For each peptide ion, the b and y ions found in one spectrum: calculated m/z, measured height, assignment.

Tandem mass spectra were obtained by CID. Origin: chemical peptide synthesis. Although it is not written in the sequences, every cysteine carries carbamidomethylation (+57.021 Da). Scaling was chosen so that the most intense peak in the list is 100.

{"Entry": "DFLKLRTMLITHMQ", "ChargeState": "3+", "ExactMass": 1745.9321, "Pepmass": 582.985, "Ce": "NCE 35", "ms2": [[208.092,2,"y3^2"],[263.103,14,"b2"],[278.117,13,"y2"],[309.186,1,"b5^2"],[315.157,3,"y5^2"],[376.187,7,"b3"],[387.237,9,"b6^2"],[415.176,7,"y3"],[437.220,15,"y7^2"],[516.224,15,"y4"],[559.823,15,"b9^2"],[616.365,6,"b10^2"],[617.366,10,"b5"],[622.336,42,"y10^2"],[629.308,10,"y5"],[686.384,51,"y11^2"],[735.419,100,"b12^2"],[742.926,78,"y12^2"],[773.467,5,"b6"],[800.939,92,"b13^2"],[816.460,4,"y13^2"],[873.432,3,"y7"],[874.515,6,"b7"],[974.480,7,"y8"],[1005.555,1,"b8"],[1118.639,1,"b9"],[1231.723,1,"b10"],[1332.771,1,"b11"],[1371.760,1,"y11"],[1469.830,1,"b12"]]}

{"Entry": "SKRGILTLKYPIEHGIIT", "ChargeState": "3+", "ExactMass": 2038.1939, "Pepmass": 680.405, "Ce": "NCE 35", "ms2": [[215.132,4,"b4^2"],[216.134,1,"b2"],[233.150,8,"y2"],[328.216,3,"b6^2"],[335.182,1,"y6^2"],[346.234,1,"y3"],[372.235,3,"b3"],[391.724,3,"y7^2"],[403.255,2,"y4"],[429.257,1,"b4"],[435.282,23,"b8^2"],[440.250,4,"y8^2"],[499.329,58,"b9^2"],[521.782,6,"y9^2"],[540.314,11,"y5"],[542.341,5,"b5"],[580.861,76,"b10^2"],[585.830,5,"y10^2"],[629.388,18,"b11^2"],[642.372,36,"y11^2"],[655.425,18,"b6"],[669.357,19,"y6"],[685.930,4,"b12^2"],[750.451,38,"b13^2"],[756.473,8,"b7"],[782.441,14,"y7"],[818.980,28,"b14^2"],[834.490,5,"y15^2"],[847.491,37,"b15^2"],[869.557,37,"b8"],[879.493,70,"y8"],[904.033,100,"b16^2"],[912.541,22,"y16^2"],[960.575,75,"b17^2"],[997.652,15,"b9"],[1042.557,36,"y9"],[1160.715,3,"b10"],[1170.652,5,"y10"],[1257.768,1,"b11"],[1283.736,1,"y11"],[1499.894,1,"b13"]]}

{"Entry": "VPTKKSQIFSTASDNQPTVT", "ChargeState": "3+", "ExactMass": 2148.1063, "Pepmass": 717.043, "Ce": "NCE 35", "ms2": [[219.134,1,"y2"],[298.176,2,"b3"],[320.182,1,"y3"],[321.203,1,"b6^2"],[385.232,1,"b7^2"],[417.234,10,"y4"],[426.271,1,"b4"],[441.774,3,"b8^2"],[515.308,6,"b9^2"],[545.293,2,"y5"],[554.366,1,"b5"],[558.824,3,"b10^2"],[609.348,7,"b11^2"],[641.398,3,"b6"],[644.867,21,"b12^2"],[659.336,11,"y6"],[688.383,8,"b13^2"],[745.896,5,"b14^2"],[769.457,2,"b7"],[774.363,1,"y7"],[802.918,5,"b15^2"],[861.395,3,"y8"],[862.429,1,"y16^2"],[866.947,100,"b16^2"],[882.541,3,"b8"],[915.473,3,"b17^2"],[926.476,2,"y17^2"],[932.432,1,"y9"],[965.997,37,"b18^2"],[977.000,2,"y18^2"],[1015.531,36,"b19^2"],[1025.526,1,"y19^2"],[1029.609,2,"b9"],[1033.480,1,"y10"],[1116.641,1,"b10"],[1120.512,1,"y11"],[1217.689,1,"b11"],[1267.580,1,"y12"],[1288.726,1,"b12"],[1380.664,1,"y13"],[1490.785,1,"b14"],[1604.828,1,"b15"]]}

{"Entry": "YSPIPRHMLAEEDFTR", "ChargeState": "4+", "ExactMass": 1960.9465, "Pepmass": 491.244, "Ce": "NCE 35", "ms2": [[175.119,13,"y1"],[212.121,17,"y3^2"],[251.103,83,"b2"],[269.635,18,"y4^2"],[276.167,60,"y2"],[328.169,3,"b8^3"],[334.156,13,"y5^2"],[348.155,2,"b3"],[357.700,5,"b6^2"],[389.543,54,"b10^3"],[398.677,10,"y6^2"],[423.235,100,"y3"],[426.230,11,"b7^2"],[434.196,51,"y7^2"],[461.239,12,"b4"],[475.571,50,"b12^3"],[491.750,1,"b8^2"],[501.245,3,"y12^3"],[538.262,98,"y4"],[548.292,56,"b9^2"],[556.258,5,"y9^2"],[558.292,3,"b5"],[562.936,5,"b14^3"],[583.811,44,"b10^2"],[600.302,47,"y15^3"],[648.332,72,"b11^2"],[667.305,48,"y5"],[712.853,38,"b12^2"],[751.364,24,"y12^2"],[770.367,86,"b13^2"],[796.347,12,"y6"],[843.901,2,"b14^2"],[851.452,1,"b7"],[856.433,1,"y14^2"],[867.384,9,"y7"],[894.425,1,"b15^2"],[899.949,1,"y15^2"],[980.468,1,"y8"],[982.493,1,"b8"]]}

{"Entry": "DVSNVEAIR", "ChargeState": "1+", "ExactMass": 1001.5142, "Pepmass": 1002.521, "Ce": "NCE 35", "ms2": [[288.203,1,"y2"],[302.135,1,"b3"],[359.240,10,"y3"],[416.178,1,"b4"],[488.283,2,"y4"],[515.246,3,"b5"],[587.351,3,"y5"],[644.289,3,"b6"],[701.394,2,"y6"],[715.326,4,"b7"],[788.426,5,"y7"],[828.410,2,"b8"],[887.495,100,"y8"]]}

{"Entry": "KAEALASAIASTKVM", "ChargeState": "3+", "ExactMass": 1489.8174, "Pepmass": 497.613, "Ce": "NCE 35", "ms2": [[150.058,14,"y1"],[165.095,1,"b3^2"],[189.114,1,"y3^2"],[200.139,1,"b2"],[200.613,1,"b4^2"],[239.638,1,"y4^2"],[249.127,4,"y2"],[257.155,1,"b5^2"],[283.154,1,"y5^2"],[292.674,1,"b6^2"],[318.673,1,"y6^2"],[329.182,1,"b3"],[336.190,1,"b7^2"],[371.708,3,"b8^2"],[375.215,2,"y7^2"],[377.222,3,"y3"],[400.219,1,"b4"],[463.769,9,"b10^2"],[478.269,5,"y4"],[489.768,1,"y10^2"],[507.285,3,"b11^2"],[513.303,2,"b5"],[546.310,1,"y11^2"],[557.809,2,"b12^2"],[565.301,13,"y5"],[584.340,1,"b6"],[621.856,23,"b13^2"],[636.339,9,"y6"],[646.350,1,"y13^2"],[671.372,100,"b7"],[671.390,100,"b14^2"],[681.869,1,"y14^2"],[742.409,10,"b8"],[749.423,1,"y7"],[820.460,1,"y8"],[855.493,3,"b9"],[907.492,1,"y9"],[926.531,1,"b10"],[978.529,1,"y10"],[1013.563,1,"b11"],[1114.610,1,"b12"],[1242.705,1,"b13"]]}

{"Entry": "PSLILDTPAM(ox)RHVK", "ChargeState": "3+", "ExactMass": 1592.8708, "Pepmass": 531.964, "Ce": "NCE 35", "ms2": [[185.092,4,"b2"],[246.181,1,"y2"],[270.174,1,"y4^2"],[298.176,5,"b3"],[379.211,1,"y6^2"],[383.240,5,"y3"],[411.260,6,"b4"],[427.737,3,"y7^2"],[478.261,100,"y8^2"],[524.344,5,"b5"],[535.774,1,"y9^2"],[539.341,1,"y4"],[592.316,25,"y10^2"],[606.326,1,"b11^2"],[639.371,28,"b6"],[648.858,31,"y11^2"],[674.856,3,"b12^2"],[686.377,1,"y5"],[705.400,52,"y12^2"],[724.390,5,"b13^2"],[740.419,6,"b7"],[748.916,47,"y13^2"],[757.414,1,"y6"],[837.472,1,"b8"],[854.466,1,"y7"],[908.509,1,"b9"],[955.514,1,"y8"],[1070.541,1,"y9"]]}

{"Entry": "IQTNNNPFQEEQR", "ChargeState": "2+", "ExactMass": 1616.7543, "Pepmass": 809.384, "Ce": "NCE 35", "ms2": [[242.150,4,"b2"],[303.178,9,"y2"],[343.198,3,"b3"],[432.220,14,"y3"],[457.241,2,"b4"],[467.225,1,"y7^2"],[524.246,1,"y8^2"],[561.263,36,"y4"],[571.283,6,"b5"],[581.268,1,"y9^2"],[638.289,2,"y10^2"],[685.326,19,"b6"],[688.813,73,"y11^2"],[689.321,73,"y5"],[752.842,5,"y12^2"],[782.379,3,"b7"],[836.390,5,"y6"],[929.448,5,"b8"],[933.442,100,"y7"],[1047.485,24,"y8"],[1057.506,11,"b9"],[1161.528,12,"y9"],[1186.549,8,"b10"],[1275.571,10,"y10"],[1315.591,5,"b11"],[1376.619,32,"y11"],[1443.650,5,"b12"]]}

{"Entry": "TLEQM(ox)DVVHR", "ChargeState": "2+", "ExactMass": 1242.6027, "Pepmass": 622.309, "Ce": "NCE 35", "ms2": [[175.119,3,"y1"],[215.139,15,"b2"],[312.178,58,"y2"],[313.174,7,"y5^2"],[344.182,9,"b3"],[386.692,3,"y6^2"],[411.246,78,"y3"],[450.721,18,"y7^2"],[472.240,11,"b4"],[510.315,54,"y4"],[515.243,100,"y8^2"],[535.253,6,"b9^2"],[571.785,22,"y9^2"],[625.342,3,"y5"],[734.303,20,"b6"],[772.377,41,"y6"],[833.371,17,"b7"],[900.436,45,"y7"],[932.439,16,"b8"],[1029.478,49,"y8"],[1069.498,37,"b9"],[1142.562,1,"y9"]]}

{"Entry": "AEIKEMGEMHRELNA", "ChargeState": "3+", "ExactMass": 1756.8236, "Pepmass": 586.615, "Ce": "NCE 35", "ms2": [[201.087,12,"b2"],[204.098,5,"y2"],[286.158,1,"b5^2"],[314.171,3,"b3"],[317.182,2,"y3"],[370.196,15,"y6^2"],[380.189,1,"b7^2"],[435.716,49,"y7^2"],[442.266,2,"b4"],[444.710,2,"b8^2"],[446.225,2,"y4"],[500.237,2,"y8^2"],[528.748,11,"y9^2"],[571.309,17,"b5"],[578.760,9,"b10^2"],[594.268,7,"y10^2"],[602.326,22,"y5"],[656.810,11,"b11^2"],[658.790,27,"y11^2"],[702.349,4,"b6"],[721.332,21,"b12^2"],[722.837,79,"y12^2"],[739.385,27,"y6"],[759.371,4,"b7"],[777.874,55,"b13^2"],[779.379,100,"y13^2"],[843.901,6,"y14^2"],[870.425,9,"y7"],[888.413,28,"b8"],[999.468,1,"y8"],[1019.454,8,"b9"],[1056.489,3,"y9"],[1156.513,1,"b10"],[1187.530,1,"y10"],[1316.572,1,"y11"]]}

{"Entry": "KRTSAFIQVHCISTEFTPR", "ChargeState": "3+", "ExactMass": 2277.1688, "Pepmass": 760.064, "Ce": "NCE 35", "ms2": [[237.145,2,"b4^2"],[272.172,3,"y2"],[285.203,3,"b2"],[325.169,2,"y5^2"],[346.198,2,"b6^2"],[373.219,3,"y3"],[386.251,3,"b3"],[402.740,5,"b7^2"],[419.209,3,"y7^2"],[466.769,6,"b8^2"],[473.283,6,"b4"],[516.303,7,"b9^2"],[520.288,9,"y4"],[544.320,8,"b5"],[584.833,11,"b10^2"],[624.296,26,"y10^2"],[649.330,10,"y5"],[664.848,28,"b11^2"],[691.389,11,"b6"],[721.390,21,"b12^2"],[737.859,100,"y12^2"],[750.378,74,"y6"],[764.906,4,"b13^2"],[794.401,9,"y13^2"],[804.473,12,"b7"],[815.430,9,"b14^2"],[837.410,28,"y7"],[879.951,13,"b15^2"],[903.454,12,"y15^2"],[932.531,16,"b8"],[950.494,27,"y8"],[953.486,11,"b16^2"],[997.494,10,"y17^2"],[1004.009,14,"b17^2"],[1031.600,22,"b9"],[1052.536,8,"b18^2"],[1075.544,12,"y18^2"],[1110.525,31,"y9"],[1168.659,3,"b10"],[1247.584,12,"y10"],[1328.689,1,"b11"],[1346.652,4,"y11"],[1474.711,1,"y12"],[1587.795,1,"y13"],[1629.853,1,"b14"],[1905.964,1,"b16"]]}

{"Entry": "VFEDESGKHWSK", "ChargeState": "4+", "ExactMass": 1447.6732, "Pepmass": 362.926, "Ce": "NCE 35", "ms2": [[147.113,1,"y1"],[186.433,1,"y4^3"],[210.616,1,"y3^2"],[229.131,1,"y5^3"],[234.145,1,"y2"],[247.144,7,"b2"],[248.138,2,"y6^3"],[277.149,9,"y7^3"],[279.145,1,"y4^2"],[320.163,5,"y8^3"],[343.193,1,"y5^2"],[343.826,1,"b9^3"],[371.703,2,"y6^2"],[376.187,1,"b3"],[401.519,18,"y10^3"],[415.219,9,"y7^2"],[420.224,1,"y3"],[446.706,1,"b8^2"],[450.542,100,"y11^3"],[479.741,1,"y8^2"],[491.214,3,"b4"],[515.235,1,"b9^2"],[537.254,12,"y9^2"],[557.283,1,"y4"],[601.775,5,"y10^2"],[608.275,1,"b10^2"],[620.256,1,"b5"],[675.310,1,"y11^2"],[685.378,1,"y5"],[707.288,1,"b6"],[742.399,1,"y6"],[829.432,1,"y7"],[892.405,1,"b8"]]}

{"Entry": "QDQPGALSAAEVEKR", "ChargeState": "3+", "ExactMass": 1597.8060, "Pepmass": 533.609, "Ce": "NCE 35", "ms2": [[152.111,1,"y2^2"],[175.119,11,"y1"],[216.632,2,"y3^2"],[244.093,31,"b2"],[266.166,7,"y4^2"],[303.214,100,"y2"],[330.687,8,"y5^2"],[366.206,14,"y6^2"],[372.151,19,"b3"],[401.725,27,"y7^2"],[432.257,20,"y3"],[445.241,67,"y8^2"],[469.204,6,"b4"],[501.783,83,"y9^2"],[526.226,4,"b5"],[531.325,11,"y4"],[537.301,3,"y10^2"],[565.812,92,"y11^2"],[597.263,3,"b6"],[660.367,37,"y5"],[678.367,98,"y13^2"],[710.347,3,"b7"],[731.405,33,"y6"],[735.881,27,"y14^2"],[797.379,2,"b8"],[802.442,14,"y7"],[868.416,2,"b9"],[889.474,15,"y8"],[939.453,1,"b10"],[1002.558,2,"y9"],[1068.496,2,"b11"],[1073.595,1,"y10"],[1130.616,1,"y11"],[1167.564,1,"b12"],[1296.607,1,"b13"]]}

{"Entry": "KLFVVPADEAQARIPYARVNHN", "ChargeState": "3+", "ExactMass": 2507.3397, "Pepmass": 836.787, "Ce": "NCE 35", "ms2": [[242.119,1,"y4^2"],[242.186,1,"b2"],[270.120,1,"y2"],[294.199,1,"b5^2"],[320.170,1,"y5^2"],[378.244,1,"b7^2"],[384.163,1,"y3"],[389.255,1,"b3"],[437.220,1,"y7^2"],[483.231,1,"y4"],[488.323,4,"b4"],[500.279,1,"b9^2"],[535.798,1,"b10^2"],[542.288,1,"y9^2"],[587.392,13,"b5"],[620.339,1,"y10^2"],[635.346,1,"b12^2"],[639.332,1,"y5"],[655.857,1,"y11^2"],[684.444,1,"b6"],[710.369,1,"y6"],[713.396,1,"b13^2"],[719.887,1,"y12^2"],[755.405,6,"y13^2"],[755.481,6,"b7"],[769.938,1,"b14^2"],[818.464,1,"b15^2"],[819.927,13,"y14^2"],[870.508,2,"b8"],[873.433,1,"y7"],[877.440,2,"y15^2"],[899.996,1,"b16^2"],[912.959,2,"y16^2"],[935.515,1,"b17^2"],[961.485,100,"y17^2"],[970.485,2,"y8"],[999.551,2,"b9"],[1011.019,32,"y18^2"],[1060.553,20,"y19^2"],[1070.588,1,"b10"],[1083.569,1,"y9"],[1134.088,45,"y20^2"],[1188.650,1,"b21^2"],[1190.630,23,"y21^2"],[1198.647,1,"b11"],[1239.671,1,"y10"],[1269.684,1,"b12"],[1310.708,1,"y11"],[1425.785,1,"b13"],[1438.766,1,"y12"],[1509.803,1,"y13"],[1538.869,1,"b14"],[1635.922,1,"b15"],[1638.846,1,"y14"],[1753.873,1,"y15"]]}